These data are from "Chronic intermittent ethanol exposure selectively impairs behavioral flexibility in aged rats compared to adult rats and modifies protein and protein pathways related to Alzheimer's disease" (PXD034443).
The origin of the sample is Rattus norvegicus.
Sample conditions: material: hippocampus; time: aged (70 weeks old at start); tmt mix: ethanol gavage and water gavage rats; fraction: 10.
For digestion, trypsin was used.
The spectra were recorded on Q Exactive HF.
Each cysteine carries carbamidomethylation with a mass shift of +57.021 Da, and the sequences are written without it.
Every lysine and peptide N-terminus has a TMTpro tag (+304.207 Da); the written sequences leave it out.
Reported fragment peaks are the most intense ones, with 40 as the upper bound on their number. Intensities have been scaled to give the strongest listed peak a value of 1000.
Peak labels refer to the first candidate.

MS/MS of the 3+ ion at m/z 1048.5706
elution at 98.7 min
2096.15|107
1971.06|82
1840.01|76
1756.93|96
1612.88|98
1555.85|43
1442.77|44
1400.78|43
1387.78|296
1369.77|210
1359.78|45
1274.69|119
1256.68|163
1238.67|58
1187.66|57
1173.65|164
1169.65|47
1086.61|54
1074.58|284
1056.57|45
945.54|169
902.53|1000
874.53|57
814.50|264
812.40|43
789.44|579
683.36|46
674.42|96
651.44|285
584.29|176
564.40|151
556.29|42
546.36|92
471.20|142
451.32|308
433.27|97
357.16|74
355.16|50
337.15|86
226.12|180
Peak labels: internal PQ at 226.12 | internal PQM at 357.16 | b1+ at 433.27 | y1+ at 451.32 | internal PQMN at 471.20 | b2+ at 546.36 | y2+ at 564.40 | internal PQMNL at 584.29 | y3+ at 651.44 | b3+ at 674.42 | internal PQMNLV at 683.36 | b4+ at 789.44 | y4+ at 814.50 | a5+ at 874.53 | b5+ at 902.53 | y5+ at 945.54 | y6-H2O+ at 1056.57 | y6+ at 1074.58 | b7+ at 1086.61 | b8-H2O+ at 1169.65 | y7+ at 1173.65 | b8+ at 1187.66 | b9-H2O+ at 1256.68 | b9+ at 1274.69 | a10+ at 1359.78 | b10-H2O+ at 1369.77 | b10+ at 1387.78 | y9+ at 1400.78 | b12+ at 1612.88 | y12+ at 1756.93 | b15+ at 1971.06
Sequences that fit:
* QIQDLPSTSLPQMNLVEMYSLK - 99%
Mods: only the fixed ones
Chemical formula: C127[13C]14H233N29[15N]4O42S2
Intensity explained: 91%
Backbone bonds with an ion: 18 of 21
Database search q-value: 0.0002
From protein: Choline/ethanolamine kinase (Chkb, O54783)
Protein positions: 198-219
Species: Rattus norvegicus